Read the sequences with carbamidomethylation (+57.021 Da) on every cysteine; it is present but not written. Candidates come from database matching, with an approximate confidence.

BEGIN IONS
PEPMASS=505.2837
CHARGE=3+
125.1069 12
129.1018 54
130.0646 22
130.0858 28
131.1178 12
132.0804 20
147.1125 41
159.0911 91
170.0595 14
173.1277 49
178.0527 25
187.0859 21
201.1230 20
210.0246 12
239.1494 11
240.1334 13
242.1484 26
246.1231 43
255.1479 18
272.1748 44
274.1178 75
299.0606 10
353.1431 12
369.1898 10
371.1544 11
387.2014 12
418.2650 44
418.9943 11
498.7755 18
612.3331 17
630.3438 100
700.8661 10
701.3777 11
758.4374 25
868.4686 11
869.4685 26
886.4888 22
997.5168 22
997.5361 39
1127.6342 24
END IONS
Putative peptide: LSWLQQKPDGTIK
Confidence in the match: 99%
Mods: none
Elemental formula: C69H112N18O20
Monoisotopic mass: 1512.8300 Da
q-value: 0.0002
Species: Mus musculus
Ion assignments: 630.34 (y6), 159.09 (immonium W), 274.12 (int. SW), 129.10 (y1-H2O), 173.13 (a2), 418.27 (y4), 246.12 (int. SW-CO), 147.11 (y1), 997.54 (y9-NH3), 130.09 (y1-NH3), 242.15 (int. LQ), 869.47 (y8-NH3), 758.44 (y7), 1127.63 (y10), 886.49 (y8), 201.12 (b2), 498.78 (y9-H2O²⁺), 612.33 (y6-H2O), 387.20 (b3), 371.15 (int. PDGT), 369.19 (b3-H2O)

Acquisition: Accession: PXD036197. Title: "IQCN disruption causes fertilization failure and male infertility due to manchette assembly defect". The sample was sourced from Mus musculus. Protease for the digest: trypsin. Instrument used: Q Exactive HF. Peaks come from MaxQuant's processed lists, in which most multiply charged fragments are given as 1+.